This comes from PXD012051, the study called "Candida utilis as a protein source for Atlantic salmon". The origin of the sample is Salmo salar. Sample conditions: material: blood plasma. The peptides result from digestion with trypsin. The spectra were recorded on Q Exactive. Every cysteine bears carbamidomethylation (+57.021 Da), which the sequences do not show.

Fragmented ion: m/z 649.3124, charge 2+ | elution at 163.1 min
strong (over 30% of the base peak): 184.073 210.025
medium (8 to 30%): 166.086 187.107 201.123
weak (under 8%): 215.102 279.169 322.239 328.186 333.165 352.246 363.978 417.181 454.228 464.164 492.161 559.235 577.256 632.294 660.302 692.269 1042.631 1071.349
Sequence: DVLSGMGMLDIF (good)
Calculated monoisotopic mass: 1296.6094 Da; Precursor mass error: +0.7 ppm; Cleavages seen: 5 of 11; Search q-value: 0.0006; Protein match: Thyroxine-binding globulin (LOC106580072, A0A1S3NL72); Position in protein: 343-354; Neutral mass: 1296.610 Da
Fragment matches:
166.086  y1
187.107  a2
215.102  b2
279.169  y2
328.186  b3
417.181  internal GMLD
454.228  b5-H2O
660.302  b7